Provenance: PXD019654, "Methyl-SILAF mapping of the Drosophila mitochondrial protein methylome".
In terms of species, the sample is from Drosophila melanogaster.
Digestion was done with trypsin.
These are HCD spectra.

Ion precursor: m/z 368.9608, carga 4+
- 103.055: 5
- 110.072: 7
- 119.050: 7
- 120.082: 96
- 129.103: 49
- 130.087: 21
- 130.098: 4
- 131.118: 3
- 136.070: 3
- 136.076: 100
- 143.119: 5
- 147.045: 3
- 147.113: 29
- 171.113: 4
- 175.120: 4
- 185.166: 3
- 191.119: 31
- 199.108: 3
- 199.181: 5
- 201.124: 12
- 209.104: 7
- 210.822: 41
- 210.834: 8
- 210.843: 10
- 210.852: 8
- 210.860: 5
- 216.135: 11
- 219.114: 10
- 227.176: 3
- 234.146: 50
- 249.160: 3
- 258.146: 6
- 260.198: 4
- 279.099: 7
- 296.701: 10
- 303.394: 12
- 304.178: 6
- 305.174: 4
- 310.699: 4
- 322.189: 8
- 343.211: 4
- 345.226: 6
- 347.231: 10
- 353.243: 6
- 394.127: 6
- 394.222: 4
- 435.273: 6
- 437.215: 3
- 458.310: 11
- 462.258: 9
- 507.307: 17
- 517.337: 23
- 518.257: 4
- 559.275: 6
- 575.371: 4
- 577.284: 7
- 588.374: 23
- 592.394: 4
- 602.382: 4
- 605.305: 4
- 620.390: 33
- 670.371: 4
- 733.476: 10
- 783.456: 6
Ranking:
* GKHALIIYDDLSK 0.99
Calculated mass: 1471.8035 Da | Explained intensity: 48% | Bonds covered: 9 of 12 | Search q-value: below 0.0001 | Observed mass: 1471.814 Da
Marked peaks: 110.072: Imm-H | 129.103: y1-18 | 130.087: y1-17 | 136.076: Imm-Y | 147.113: y1 | 216.135: y2-18 | 234.146: y2 | 305.174: b3-18 | 310.699: b6(2+) | 322.189: internal-HAL | 347.231: y3 | 394.127: internal-YDD | 394.222: b4 | 435.273: internal-HALI | 462.258: y4 | 507.307: b5 | 559.275: y5-18 | 577.284: y5 | 592.394: a6 | 602.382: b6-18 | 620.390: b6 | 733.476: b7